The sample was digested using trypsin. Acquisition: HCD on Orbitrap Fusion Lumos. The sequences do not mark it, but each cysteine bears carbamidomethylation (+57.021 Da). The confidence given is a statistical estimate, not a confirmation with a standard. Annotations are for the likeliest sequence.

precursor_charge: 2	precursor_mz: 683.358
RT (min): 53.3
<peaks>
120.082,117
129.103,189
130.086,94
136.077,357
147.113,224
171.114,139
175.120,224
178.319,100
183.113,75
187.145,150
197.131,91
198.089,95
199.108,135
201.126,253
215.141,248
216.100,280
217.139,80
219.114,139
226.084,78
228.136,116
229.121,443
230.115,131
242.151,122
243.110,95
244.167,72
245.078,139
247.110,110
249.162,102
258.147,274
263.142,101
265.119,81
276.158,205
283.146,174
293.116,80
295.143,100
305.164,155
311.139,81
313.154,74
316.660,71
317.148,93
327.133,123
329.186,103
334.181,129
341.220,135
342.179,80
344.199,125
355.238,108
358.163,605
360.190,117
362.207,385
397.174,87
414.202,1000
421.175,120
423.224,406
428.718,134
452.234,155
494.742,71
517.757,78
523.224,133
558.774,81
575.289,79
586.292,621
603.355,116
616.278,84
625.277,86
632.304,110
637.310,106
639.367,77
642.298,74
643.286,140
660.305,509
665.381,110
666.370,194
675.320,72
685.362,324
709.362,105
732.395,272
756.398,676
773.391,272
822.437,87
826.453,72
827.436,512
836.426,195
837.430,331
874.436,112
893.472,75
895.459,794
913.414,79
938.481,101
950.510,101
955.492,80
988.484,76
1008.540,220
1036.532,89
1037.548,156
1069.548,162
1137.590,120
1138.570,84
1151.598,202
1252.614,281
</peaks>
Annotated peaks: y1 +K = 147.113, y3 +SQ = 362.207, y5 +QI = 603.355, y6 +E = 732.395, y7 +Y = 895.459, y8 +I = 1008.540, y9 +E = 1137.590, y10 +D = 1252.614, b2 +ID = 229.121, b3 +E = 358.163, y1-H2O = 129.103, y1-NH3 = 130.086, y2-NH3 = 258.147, y3-H2O = 344.199, a2 = 201.126, internal-QIS = 329.186, internal-YEQ = 421.175, Imm-Y = 136.077
Proposed peptide: IDEIYEQISQK
Match probability: 99%
Could also be: none in contention
PTMs: none
Formula: C60H96N14O22
Calculated mass: 1364.6824 Da
Share of listed intensity explained: 28%
Stretches of unproven order: Q7-I8, S9-Q10